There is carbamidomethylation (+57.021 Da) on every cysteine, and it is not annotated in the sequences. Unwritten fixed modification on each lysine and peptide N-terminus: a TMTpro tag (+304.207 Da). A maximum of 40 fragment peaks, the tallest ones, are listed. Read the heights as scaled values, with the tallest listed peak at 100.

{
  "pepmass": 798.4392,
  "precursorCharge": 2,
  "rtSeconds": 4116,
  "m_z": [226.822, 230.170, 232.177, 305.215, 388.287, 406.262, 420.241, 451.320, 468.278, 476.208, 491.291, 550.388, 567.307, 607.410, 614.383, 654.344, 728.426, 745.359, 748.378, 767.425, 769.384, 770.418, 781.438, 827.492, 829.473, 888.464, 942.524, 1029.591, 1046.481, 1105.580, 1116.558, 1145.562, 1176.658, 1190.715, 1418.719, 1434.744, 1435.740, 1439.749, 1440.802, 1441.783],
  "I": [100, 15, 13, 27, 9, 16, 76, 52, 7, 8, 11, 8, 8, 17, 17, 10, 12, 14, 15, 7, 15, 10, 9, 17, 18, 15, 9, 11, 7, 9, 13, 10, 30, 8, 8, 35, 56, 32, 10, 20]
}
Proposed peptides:
1. WYDGYGVK [near certain]
Modified residues: only the fixed ones; Molecular formula: C64[13C]14H112N12[15N]4O19; Monoisotopic mass: 1594.8641 Da; Precursor error: -0.1 ppm; Intensity explained: 23%; Backbone bonds with an ion: 6 of 7; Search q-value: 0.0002; Neutral mass: 1594.864 Da; Order taken from the database: G4-Y5
Labelled peaks: 305.215: whole tag, 451.320: y1, 491.291: b1, 550.388: y2, 607.410: y3, 769.384: b3, 827.492: y5, 942.524: y6, 1046.481: b6, 1105.580: y7, 1145.562: b7

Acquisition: The digest was prepared with trypsin. The measurements were made on Orbitrap Fusion Lumos.